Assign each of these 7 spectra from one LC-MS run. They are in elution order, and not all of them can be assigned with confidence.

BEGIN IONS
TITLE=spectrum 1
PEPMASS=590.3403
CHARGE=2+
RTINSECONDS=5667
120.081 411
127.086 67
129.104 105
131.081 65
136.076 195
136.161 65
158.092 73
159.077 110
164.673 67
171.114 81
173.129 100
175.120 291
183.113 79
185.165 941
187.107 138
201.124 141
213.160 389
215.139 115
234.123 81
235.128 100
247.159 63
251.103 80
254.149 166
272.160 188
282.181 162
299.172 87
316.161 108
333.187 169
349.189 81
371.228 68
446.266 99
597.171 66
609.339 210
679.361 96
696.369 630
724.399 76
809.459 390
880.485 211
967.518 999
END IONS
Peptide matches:
1. VLSALSYLGTR, 0.99
Ion assignments: 131.081 (SA-CO internal); 136.076 (imm. Y); 158.092 (y1-NH3); 159.077 (SA internal); 171.114 (LG internal); 173.129 (LS-CO internal); 175.120 (y1); 183.113 (LS-H2O internal); 185.165 (a2); 201.124 (LS internal); 213.160 (b2); 251.103 (SY internal); 254.149 (LSA-H2O internal); 272.160 (LSA internal); 282.181 (b3-H2O); 316.161 (y3-NH3); 333.187 (y3); 371.228 (b4); 446.266 (y4); 609.339 (y5); 696.369 (y6); 809.459 (y7); 880.485 (y8); 967.518 (y9)

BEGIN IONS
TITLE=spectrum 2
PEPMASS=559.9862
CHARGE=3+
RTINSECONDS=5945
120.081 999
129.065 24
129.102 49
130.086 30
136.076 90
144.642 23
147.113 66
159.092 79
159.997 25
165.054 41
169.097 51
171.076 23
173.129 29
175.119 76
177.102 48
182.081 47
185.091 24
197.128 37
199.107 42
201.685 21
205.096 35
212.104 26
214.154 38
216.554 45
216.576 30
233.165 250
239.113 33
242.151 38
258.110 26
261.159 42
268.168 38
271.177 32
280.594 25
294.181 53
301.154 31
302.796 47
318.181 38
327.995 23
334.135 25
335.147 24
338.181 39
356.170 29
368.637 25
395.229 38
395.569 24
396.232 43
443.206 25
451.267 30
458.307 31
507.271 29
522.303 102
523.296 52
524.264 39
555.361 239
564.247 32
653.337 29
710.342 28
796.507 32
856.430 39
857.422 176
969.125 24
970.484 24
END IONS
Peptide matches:
1. TPSFAHLQQIPAVIR, 0.90
Ion assignments: 120.081 (imm. F); 175.119 (y1); 199.107 (b2); 268.168 (PAV internal); 271.177 (y2-NH3); 356.170 (FAH internal); 443.206 (SFAH internal); 458.307 (y4); 555.361 (y5); 653.337 (PSFAHL internal); 796.507 (y7)

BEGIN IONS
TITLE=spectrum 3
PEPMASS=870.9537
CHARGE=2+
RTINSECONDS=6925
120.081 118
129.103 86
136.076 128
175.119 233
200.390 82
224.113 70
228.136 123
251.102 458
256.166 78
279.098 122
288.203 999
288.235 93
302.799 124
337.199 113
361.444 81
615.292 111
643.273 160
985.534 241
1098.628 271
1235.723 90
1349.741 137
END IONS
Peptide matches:
1. DYIGGHLNNLQLDLR, 0.90
Ion assignments: 136.076 (imm. Y); 175.119 (y1); 228.136 (LN internal); 251.102 (a2); 279.098 (b2); 288.203 (y2); 985.534 (y8); 1098.628 (y9); 1349.741 (y12)

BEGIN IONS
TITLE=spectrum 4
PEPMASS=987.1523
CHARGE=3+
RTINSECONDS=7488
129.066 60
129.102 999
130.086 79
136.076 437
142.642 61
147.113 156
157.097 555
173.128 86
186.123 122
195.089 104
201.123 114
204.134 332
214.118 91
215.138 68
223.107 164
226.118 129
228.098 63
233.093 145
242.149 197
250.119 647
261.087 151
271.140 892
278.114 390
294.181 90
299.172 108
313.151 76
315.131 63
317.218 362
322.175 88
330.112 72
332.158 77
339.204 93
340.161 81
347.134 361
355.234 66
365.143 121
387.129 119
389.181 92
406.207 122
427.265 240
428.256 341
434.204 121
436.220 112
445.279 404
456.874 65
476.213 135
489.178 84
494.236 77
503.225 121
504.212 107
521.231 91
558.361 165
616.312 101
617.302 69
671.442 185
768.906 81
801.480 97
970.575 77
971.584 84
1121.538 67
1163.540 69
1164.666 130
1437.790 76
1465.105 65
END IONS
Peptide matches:
1. GVNYSISSAC[+57.0215]STSAHC[+57.0215]IGHAVELIQLGK, 0.90
Ion assignments: 129.102 (a2); 130.086 (y1-NH3); 136.076 (imm. Y); 147.113 (y1); 157.097 (b2); 173.128 (SI-CO internal); 186.123 (y2-H2O); 195.089 (GH internal); 201.123 (SI internal); 204.134 (y2); 214.118 (VN internal); 242.149 (IQ internal); 250.119 (NY-CO internal); 271.140 (b3); 278.114 (NY internal); 299.172 (QLG internal); 317.218 (y3); 347.134 (NYS-H2O internal); 355.234 (LIQ internal); 365.143 (NYS internal); 406.207 (a4); 427.265 (y4-H2O); 434.204 (b4); 445.279 (y4); 503.225 (b5-H2O); 504.212 (b5-NH3); 521.231 (b5); 558.361 (y5); 616.312 (b6-H2O); 671.442 (y6); 1164.666 (y11); 1437.790 (y13)

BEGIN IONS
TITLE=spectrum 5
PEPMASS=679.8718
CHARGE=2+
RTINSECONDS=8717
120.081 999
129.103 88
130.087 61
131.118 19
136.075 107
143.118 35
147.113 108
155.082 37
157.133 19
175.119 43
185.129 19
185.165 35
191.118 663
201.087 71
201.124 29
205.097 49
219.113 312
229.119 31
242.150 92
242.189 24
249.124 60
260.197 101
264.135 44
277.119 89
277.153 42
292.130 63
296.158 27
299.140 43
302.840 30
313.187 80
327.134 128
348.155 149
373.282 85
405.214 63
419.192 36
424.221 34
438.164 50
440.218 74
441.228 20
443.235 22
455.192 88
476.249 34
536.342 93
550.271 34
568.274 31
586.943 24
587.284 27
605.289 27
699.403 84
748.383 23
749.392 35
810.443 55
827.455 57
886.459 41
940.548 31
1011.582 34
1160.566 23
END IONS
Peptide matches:
1. AFEAIQYYLLK, 0.99
Ion assignments: 120.081 (imm. F); 129.103 (y1-H2O); 130.087 (y1-NH3); 136.075 (imm. Y); 147.113 (y1); 157.133 (AI-CO internal); 185.129 (AI internal); 191.118 (a2); 201.087 (EA internal); 219.113 (b2); 242.150 (IQ internal); 249.124 (FE-CO internal); 260.197 (y2); 264.135 (QY-CO internal); 277.119 (FE internal); 277.153 (YL internal); 292.130 (QY internal); 299.140 (YY-CO internal); 313.187 (AIQ internal); 327.134 (YY internal); 348.155 (b3); 373.282 (y3); 405.214 (IQY internal); 419.192 (b4); 440.218 (YYL internal); 455.192 (QYY internal); 476.249 (AIQY internal); 536.342 (y4); 568.274 (IQYY internal); 699.403 (y5); 810.443 (y6-NH3); 827.455 (y6); 940.548 (y7); 1011.582 (y8)

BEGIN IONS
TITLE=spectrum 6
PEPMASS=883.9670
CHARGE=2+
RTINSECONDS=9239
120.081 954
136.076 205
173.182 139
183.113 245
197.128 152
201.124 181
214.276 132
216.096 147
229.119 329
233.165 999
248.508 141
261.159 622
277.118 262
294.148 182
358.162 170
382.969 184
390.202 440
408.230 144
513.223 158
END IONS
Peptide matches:
1. LFEVEVESVNTLLM[+15.9949]K, 0.60
2. another sequence or form, 0.40
Ion assignments: 120.081 (imm. F); 201.124 (EV-CO internal); 216.096 (NT internal); 229.119 (EV internal); 233.165 (a2); 261.159 (b2); 277.118 (y2-NH3); 294.148 (y2); 358.162 (EVE internal); 390.202 (b3)

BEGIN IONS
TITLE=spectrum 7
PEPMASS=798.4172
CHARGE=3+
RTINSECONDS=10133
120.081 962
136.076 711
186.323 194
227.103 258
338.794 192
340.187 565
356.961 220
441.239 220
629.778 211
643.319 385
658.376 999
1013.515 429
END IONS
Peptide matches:
1. LTYHQLQEFIGEYIPELTAK, 0.60
2. another sequence or form, 0.40
Ion assignments: 120.081 (imm. F); 136.076 (imm. Y); 227.103 (PE internal); 340.187 (IPE internal); 643.319 (b5); 658.376 (y6); 1013.515 (b8)

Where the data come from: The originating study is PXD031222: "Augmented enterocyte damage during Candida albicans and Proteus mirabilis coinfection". Species in the dataset: Candida albicans and Proteus mirabilis HI4320. Sample conditions: strain: HI4320; medium: KBM cell culture medium; treatment: none (unconditioned medium); time: 5 h. enzyme=trypsin. The measurements were made on Q Exactive HF.